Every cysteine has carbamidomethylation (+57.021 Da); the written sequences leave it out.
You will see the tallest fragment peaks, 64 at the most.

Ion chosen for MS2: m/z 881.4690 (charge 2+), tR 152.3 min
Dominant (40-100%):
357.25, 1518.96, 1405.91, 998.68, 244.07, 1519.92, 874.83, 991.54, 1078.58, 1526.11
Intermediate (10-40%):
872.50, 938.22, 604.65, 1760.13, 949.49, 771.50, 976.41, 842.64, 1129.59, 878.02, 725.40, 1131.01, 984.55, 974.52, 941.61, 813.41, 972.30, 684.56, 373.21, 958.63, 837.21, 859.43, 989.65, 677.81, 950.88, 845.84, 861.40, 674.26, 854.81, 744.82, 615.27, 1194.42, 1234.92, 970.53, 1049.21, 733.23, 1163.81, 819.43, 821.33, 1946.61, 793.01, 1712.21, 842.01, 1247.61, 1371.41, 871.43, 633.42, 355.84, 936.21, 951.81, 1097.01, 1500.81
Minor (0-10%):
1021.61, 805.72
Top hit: IYNELMGGISDVILPK
Reliability: 0.99
Modifications: none
Molecular formula: C80H132N18O24S
Precursor mass error: -8.4 ppm
Share of listed intensity explained: 51%
Backbone bonds with an ion: 7 of 15
Protein match: DegT/DnrJ/EryC1/StrS aminotransferase domain-containing protein (dnm_060660, A0A975BQX5)
Species: Desulfonema magnum
Neutral mass: 1760.923 Da
Fragment assignments:
244.07	y2
357.25	y3
684.56	y6
771.50	y7
941.61	y9
998.68	y10
1129.59	y11
633.42	b5
821.33	b7
991.54	b9
1078.58	b10
1405.91	b13
1518.96	b14
373.21	b3-H2O
615.27	b5-H2O
861.40	b8-NH3
974.52	b9-NH3
1500.81	b14-H2O
872.50	p-H2O(2+)
1519.92	b14 13C

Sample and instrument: Organism of origin: Desulfonema magnum str. Montpellier. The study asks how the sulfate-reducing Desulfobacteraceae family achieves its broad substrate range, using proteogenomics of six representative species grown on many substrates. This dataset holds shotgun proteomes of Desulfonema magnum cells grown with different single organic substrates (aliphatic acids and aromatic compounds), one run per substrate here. Recorded for this sample: material: cells; medium: succinate; extract: whole-cell lysate, in-solution tryptic digest (shotgun). The peptides result from digestion with trypsin. Mass spectrometer: Bruker Daltonics amaZon series. Fragment masses are of low resolution, good to about 0.5 m/z.